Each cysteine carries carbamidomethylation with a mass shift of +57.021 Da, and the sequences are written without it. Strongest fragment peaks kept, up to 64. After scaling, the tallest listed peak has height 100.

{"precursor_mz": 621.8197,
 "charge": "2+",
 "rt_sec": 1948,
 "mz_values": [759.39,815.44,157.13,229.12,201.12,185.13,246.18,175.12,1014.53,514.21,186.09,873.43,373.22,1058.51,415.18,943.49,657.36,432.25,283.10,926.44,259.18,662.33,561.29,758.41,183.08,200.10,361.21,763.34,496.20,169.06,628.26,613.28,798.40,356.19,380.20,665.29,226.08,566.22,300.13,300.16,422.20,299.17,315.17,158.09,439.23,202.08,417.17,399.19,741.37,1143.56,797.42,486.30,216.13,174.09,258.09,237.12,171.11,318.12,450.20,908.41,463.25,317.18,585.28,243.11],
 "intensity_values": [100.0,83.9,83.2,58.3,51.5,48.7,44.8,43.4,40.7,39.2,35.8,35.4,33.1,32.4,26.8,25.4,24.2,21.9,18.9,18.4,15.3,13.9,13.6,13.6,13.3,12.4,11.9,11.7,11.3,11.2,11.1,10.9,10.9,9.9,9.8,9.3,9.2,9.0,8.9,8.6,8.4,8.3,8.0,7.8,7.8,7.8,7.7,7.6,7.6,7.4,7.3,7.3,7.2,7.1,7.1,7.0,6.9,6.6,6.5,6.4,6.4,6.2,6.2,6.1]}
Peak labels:
y2 +VK 246.18
y3 +D 361.21
y4 +A 432.25
y5 +E 561.29
y6 +T 662.33
y7 +P 759.39
y7²⁺ 380.20
y8 +N 873.43
y10 +GQ 1058.51
b2 +AL 185.13
y7-H2O 741.37
a2 157.13
internal LGQ 299.17
internal GQN 300.13
internal PTEA 399.19
internal PTEAD 514.21
internal PTEADV 613.28
Ranked matches:
  ALGQNPTEADVK - almost certain, 99%
Modifications: none; Theoretical neutral mass: 1241.6252 Da; Precursor error: -0.3 ppm; Matched intensity: 39%; Backbone bonds with an ion: 8 of 11; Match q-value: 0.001; Precursor neutral mass: 1241.625 Da; Order taken from the database: A1-L2, G3-Q4, V11-K12

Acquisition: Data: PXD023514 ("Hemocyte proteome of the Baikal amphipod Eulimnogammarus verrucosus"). Descriptive proteome of circulating hemocytes from the Lake Baikal endemic amphipod Eulimnogammarus verrucosus, to catalogue hemocyte proteins including immune-related ones. Two protein extracts were prepared, one with and one without SDS to improve membrane protein recovery, each measured in three technical replicates. Experimental condition: organism: Eulimnogammarus verrucosus; material: hemocytes. Protease: trypsin. The mass spectrometer used for acquisition was Q Exactive.